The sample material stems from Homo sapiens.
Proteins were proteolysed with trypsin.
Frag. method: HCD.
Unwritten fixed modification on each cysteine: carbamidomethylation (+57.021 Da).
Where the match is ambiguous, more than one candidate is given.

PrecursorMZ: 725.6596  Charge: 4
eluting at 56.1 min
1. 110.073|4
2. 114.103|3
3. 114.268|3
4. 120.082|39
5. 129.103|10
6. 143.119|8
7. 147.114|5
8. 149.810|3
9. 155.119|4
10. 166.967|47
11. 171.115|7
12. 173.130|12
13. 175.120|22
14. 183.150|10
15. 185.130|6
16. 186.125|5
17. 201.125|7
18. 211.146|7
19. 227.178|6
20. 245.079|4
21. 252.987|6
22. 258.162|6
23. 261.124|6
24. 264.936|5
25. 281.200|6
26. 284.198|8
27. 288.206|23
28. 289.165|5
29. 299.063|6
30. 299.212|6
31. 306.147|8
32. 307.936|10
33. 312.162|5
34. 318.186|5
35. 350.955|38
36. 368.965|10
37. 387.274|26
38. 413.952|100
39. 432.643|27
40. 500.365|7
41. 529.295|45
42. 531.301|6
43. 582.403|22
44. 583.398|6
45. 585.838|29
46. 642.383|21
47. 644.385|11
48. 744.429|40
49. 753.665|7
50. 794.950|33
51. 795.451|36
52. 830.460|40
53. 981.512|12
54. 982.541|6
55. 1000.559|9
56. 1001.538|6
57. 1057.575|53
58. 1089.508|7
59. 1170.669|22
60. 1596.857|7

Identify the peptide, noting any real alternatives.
{"GKLIAVIGDEDTVTGFLLGGIGELNKNR": 0.99}

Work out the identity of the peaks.
120.082: imm(F)
143.119: internal AV-CO
171.115: internal AV
173.130: internal TV-CO
175.120: y1
185.130: internal IA
186.125: b2
201.125: internal TV
227.178: internal LI
245.079: internal DE
281.200: b3-H2O
284.198: internal IAV
289.165: y2
299.212: b3
306.147: internal TGF
318.186: internal GFL
529.295: y10 2+
531.301: y4
582.403: b6
585.838: y11 2+
642.383: y12 2+
644.385: y5
744.429: y14 2+
794.950: y15 2+
795.451: y15 2+ isotope
830.460: y7
982.541: y9-H2O
1000.559: y9
1057.575: y10
1170.669: y11

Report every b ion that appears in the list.
b2, b3 and b6.

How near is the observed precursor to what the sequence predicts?
Using the theoretical m/z of 725.6526, one obtains an error of +9.6 ppm.

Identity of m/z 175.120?
For m/z 175.120, the assignment is y1: the last residue (R), charge 1+.